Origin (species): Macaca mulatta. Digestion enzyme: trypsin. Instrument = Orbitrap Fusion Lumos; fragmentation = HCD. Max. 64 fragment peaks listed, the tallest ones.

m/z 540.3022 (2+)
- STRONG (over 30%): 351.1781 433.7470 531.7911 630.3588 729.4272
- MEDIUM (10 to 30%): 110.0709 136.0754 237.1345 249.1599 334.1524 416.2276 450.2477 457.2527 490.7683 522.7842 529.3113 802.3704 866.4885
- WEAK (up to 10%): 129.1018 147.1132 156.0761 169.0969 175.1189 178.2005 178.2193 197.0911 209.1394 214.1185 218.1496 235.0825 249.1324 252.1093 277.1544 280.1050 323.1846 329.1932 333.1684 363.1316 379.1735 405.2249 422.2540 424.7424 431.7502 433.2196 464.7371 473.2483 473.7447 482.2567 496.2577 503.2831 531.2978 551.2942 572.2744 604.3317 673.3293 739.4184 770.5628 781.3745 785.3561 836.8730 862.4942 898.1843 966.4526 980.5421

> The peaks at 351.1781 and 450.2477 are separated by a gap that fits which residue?
Subtraction gives 99.0696, which matches the residue mass of valine (V) (99.0684).

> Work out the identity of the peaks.
175.1189 y1, 329.1932 y3, 416.2276 y4, 529.3113 y5, 630.3588 y6, 729.4272 y7, 866.4885 y8, 433.7470 y8(2+), 490.7683 y9(2+), 214.1185 b2, 351.1781 b3, 450.2477 b4, 551.2942 b5, 424.7424 y8-18(2+), 482.2567 y9-17(2+), 197.0911 b2-17, 333.1684 b3-18, 334.1524 b3-17, 433.2196 b4-17, 323.1846 a3, 422.2540 a4, 531.2978 prec-18(2+), 531.7911 prec-17(2+), 209.1394 int. HV-28, 237.1345 int. HV, 252.1093 int. NH, 110.0709 H immonium

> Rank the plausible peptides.
  VNHVTLSGPR (prob. 99%)

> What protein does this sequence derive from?
Beta-2-microglobulin (B2M, Q6V7J5), residues 102 to 111; it is shared, with other genes numbering 1.